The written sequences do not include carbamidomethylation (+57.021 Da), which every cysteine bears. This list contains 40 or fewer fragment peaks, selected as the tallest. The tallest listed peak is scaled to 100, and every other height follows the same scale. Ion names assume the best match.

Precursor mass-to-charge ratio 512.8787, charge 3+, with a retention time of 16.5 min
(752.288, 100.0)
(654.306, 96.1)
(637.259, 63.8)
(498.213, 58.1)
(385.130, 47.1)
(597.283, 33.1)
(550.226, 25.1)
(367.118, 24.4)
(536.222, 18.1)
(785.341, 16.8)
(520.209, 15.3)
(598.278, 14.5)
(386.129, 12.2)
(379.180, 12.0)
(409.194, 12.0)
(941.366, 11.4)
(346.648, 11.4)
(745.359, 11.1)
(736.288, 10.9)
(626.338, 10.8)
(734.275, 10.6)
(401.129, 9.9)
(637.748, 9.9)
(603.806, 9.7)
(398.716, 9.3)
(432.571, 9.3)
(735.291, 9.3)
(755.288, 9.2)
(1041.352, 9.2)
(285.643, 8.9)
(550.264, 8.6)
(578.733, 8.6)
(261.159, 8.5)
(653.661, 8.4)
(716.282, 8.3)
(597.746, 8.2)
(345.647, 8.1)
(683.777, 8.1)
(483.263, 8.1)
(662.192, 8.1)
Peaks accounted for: 550.23 is y4+, 637.26 is y5+, 752.29 is y6+, 520.21 is y9++, 385.13 is b3+, 498.21 is b4+, 597.28 is b5+, 654.31 is b6+, 785.34 is b7+, 734.28 is y6-H2O+, 367.12 is b3-H2O+
Candidate peptides:
1) SCHLVGMDSCQDK: 0.99
Formula: C59H97N19O23S3
Calculated monoisotopic mass: 1535.6167 Da
Share of listed intensity explained: 63%
Backbone bonds with an ion: 7 of 12

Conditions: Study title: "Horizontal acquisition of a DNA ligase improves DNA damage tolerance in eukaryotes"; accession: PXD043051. Organism(s): Adineta vaga. Proteins were cut into peptides with trypsin. Acquired on timsTOF Pro.